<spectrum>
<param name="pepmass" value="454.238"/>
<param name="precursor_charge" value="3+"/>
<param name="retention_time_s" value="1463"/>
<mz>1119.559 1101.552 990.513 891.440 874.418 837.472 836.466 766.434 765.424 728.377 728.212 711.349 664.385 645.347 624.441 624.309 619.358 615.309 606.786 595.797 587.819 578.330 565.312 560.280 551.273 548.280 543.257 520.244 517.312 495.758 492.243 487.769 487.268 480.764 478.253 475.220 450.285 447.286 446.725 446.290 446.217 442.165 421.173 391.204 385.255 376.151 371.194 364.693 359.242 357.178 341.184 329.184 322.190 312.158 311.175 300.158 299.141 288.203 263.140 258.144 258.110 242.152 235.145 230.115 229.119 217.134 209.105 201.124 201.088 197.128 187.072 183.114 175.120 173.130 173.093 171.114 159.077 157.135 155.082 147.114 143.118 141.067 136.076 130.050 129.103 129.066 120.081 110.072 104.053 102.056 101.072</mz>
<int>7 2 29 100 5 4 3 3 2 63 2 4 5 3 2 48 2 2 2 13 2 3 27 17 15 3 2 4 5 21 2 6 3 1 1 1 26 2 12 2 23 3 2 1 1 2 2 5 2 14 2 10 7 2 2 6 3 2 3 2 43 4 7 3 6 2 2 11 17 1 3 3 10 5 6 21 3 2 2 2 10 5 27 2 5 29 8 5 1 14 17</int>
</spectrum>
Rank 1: LGAEVYYDKFR (near certain)
PTMs: none | Calculated mass: 1359.6823 Da | Organism: Nitratidesulfovibrio vulgaris
Peak labels: int. GA-CO (101.072) | imm E (102.056) | imm F (120.081) | int. GA (129.066) | imm Y (136.076) | a2 (143.118) | b2 (171.114) | int. AE-CO (173.093) | y1 (175.120) | int. AE (201.088) | int. EV-CO (201.124) | y3-NH3²⁺ (217.134) | int. EV (229.119) | int. VY-CO (235.145) | b3 (242.152) | int. GAE (258.110) | int. VY (263.140) | int. AEV (300.158) | y2 (322.190) | int. GAEV (357.178) | y5²⁺ (364.693) | b4 (371.194) | int. YYD (442.165) | y3 (450.285) | y7²⁺ (495.758) | y4-NH3 (548.280) | y8-H2O²⁺ (551.273) | y8²⁺ (560.280) | y4 (565.312) | y9²⁺ (595.797) | y10²⁺ (624.309) | y5-NH3 (711.349) | y5 (728.377) | y6-NH3 (874.418) | y6 (891.440) | y7 (990.513) | y8 (1119.559)

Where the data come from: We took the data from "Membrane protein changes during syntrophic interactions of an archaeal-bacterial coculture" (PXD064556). The study's record names Nitratidesulfovibrio vulgaris str. Hildenborough and Methanococcus maripaludis S2. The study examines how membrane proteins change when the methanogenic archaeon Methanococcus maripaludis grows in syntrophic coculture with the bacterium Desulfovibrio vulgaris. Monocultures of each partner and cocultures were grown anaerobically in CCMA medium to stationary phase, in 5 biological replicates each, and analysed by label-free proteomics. The sample: material: whole cells; medium: CCMA medium, anaerobic, 37 °C; time: stationary phase. Enzyme used for proteolysis: trypsin. Instrument used: Orbitrap Exploris 480. Fragmentation used: HCD.